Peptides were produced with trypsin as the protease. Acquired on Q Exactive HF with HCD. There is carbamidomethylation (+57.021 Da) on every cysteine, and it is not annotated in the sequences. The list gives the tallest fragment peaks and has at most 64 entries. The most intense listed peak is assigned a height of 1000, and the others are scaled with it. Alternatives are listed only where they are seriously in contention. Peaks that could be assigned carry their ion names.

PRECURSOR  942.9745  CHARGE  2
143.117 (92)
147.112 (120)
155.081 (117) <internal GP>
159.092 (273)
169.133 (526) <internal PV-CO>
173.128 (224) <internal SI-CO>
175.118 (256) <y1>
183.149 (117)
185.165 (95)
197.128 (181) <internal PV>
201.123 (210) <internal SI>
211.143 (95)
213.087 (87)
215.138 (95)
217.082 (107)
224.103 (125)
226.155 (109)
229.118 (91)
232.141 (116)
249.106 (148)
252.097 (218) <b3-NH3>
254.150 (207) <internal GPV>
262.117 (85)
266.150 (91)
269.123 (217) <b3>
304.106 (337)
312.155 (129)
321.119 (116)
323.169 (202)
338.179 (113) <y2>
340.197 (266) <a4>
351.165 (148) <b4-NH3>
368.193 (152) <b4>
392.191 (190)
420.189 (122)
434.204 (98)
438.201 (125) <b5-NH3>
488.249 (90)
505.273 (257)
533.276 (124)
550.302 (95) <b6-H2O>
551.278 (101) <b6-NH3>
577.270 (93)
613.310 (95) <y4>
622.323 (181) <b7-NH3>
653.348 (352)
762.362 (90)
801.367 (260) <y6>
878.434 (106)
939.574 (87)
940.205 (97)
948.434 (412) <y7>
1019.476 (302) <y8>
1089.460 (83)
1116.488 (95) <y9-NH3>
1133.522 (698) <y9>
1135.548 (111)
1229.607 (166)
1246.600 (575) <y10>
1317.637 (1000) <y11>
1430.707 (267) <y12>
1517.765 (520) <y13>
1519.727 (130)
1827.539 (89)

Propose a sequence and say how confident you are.
- NGPVSIAINAFGMQFYR (almost certain)